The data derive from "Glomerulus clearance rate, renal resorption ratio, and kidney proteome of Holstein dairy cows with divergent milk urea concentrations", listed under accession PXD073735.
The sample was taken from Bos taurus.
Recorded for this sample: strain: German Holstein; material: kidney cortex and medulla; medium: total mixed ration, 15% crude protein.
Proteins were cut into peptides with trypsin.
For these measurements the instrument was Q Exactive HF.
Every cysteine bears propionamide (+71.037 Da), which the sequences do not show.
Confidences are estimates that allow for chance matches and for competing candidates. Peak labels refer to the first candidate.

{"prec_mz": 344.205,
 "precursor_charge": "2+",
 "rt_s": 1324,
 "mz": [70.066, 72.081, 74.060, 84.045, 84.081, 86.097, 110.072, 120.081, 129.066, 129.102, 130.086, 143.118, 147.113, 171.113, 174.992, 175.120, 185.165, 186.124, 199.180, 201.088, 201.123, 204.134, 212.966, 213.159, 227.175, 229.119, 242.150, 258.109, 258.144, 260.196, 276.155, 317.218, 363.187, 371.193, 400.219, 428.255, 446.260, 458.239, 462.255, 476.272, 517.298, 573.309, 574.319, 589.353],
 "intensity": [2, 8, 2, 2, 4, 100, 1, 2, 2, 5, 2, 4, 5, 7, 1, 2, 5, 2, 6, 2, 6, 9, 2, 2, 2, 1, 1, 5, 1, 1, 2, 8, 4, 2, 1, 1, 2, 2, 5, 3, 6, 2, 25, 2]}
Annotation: y1 = 147.11; y2 = 204.13; y3 = 317.22; y4 = 446.26; y5 = 517.30; y6 = 574.32; b2 = 171.11; b3 = 242.15; b4 = 371.19; y1-H2O = 129.10; y1-NH3 = 130.09; y2-H2O = 186.12; y4-H2O = 428.26; a2 = 143.12; internal GA = 129.07; internal AE = 201.09; internal GAE = 258.11; Imm-E-H2O = 84.05; Imm-K-NH3 = 84.08; Imm-L/I = 86.10
Ranking:
#1 LGAELGK (secure, 99%)
PTMs: none
Intensity explained: 75%
Cleavages seen: 6 of 6
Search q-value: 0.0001
Protein: Phosphoribosyl pyrophosphate synthase-associated protein 1 (PRPSAP1, Q08DW2)
Protein's organism: Bos taurus
Order not fixed by the main ion series: none